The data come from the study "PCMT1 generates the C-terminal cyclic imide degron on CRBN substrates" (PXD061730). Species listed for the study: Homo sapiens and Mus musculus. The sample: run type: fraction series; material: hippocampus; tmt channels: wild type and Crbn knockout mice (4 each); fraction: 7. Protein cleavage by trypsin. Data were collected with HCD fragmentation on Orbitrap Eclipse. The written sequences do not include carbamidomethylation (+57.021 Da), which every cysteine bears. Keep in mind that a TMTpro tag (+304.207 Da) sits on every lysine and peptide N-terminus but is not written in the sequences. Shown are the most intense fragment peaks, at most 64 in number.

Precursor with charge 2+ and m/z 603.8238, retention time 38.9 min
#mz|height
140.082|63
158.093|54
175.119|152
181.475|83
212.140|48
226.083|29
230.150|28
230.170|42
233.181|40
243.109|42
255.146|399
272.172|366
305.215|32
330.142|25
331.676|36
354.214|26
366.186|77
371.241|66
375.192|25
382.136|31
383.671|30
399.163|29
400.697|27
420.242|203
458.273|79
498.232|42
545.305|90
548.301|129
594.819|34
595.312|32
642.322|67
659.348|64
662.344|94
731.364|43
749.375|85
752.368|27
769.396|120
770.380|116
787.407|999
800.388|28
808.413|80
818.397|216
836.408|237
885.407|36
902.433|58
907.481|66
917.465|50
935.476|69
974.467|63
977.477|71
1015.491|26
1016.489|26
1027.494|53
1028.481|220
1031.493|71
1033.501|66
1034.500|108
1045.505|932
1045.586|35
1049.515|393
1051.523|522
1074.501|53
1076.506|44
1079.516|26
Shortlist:
1. DQNSSVPR (firm, 99%)
Formula: C43[13C]7H84N14[15N]2O18; Precursor error: +0.4 ppm; Share of listed intensity explained: 54%; Backbone bonds with an ion: 7 of 7; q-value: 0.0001; Protein's organism: Mus musculus
Explained peaks: y1 (175.12); y2 (272.17); y3 (371.24); y4 (458.27); y5 (545.31); y6 (659.35); y7 (787.41); b1 (420.24); b2 (548.30); b3 (662.34); b4 (749.38); b5 (836.41); b6 (935.48); y1-NH3 (158.09); y2-NH3 (255.15); y3-NH3 (354.21); y6-NH3 (642.32); y7-H2O (769.40); y7-NH3 (770.38); b4-H2O (731.36); b5-H2O (818.40); b6-H2O (917.47); a5 (808.41); a6 (907.48); precursor-H2O 2+ (594.82); precursor-NH3 2+ (595.31); internal QN (243.11); internal QNS (330.14); tag ion (305.22)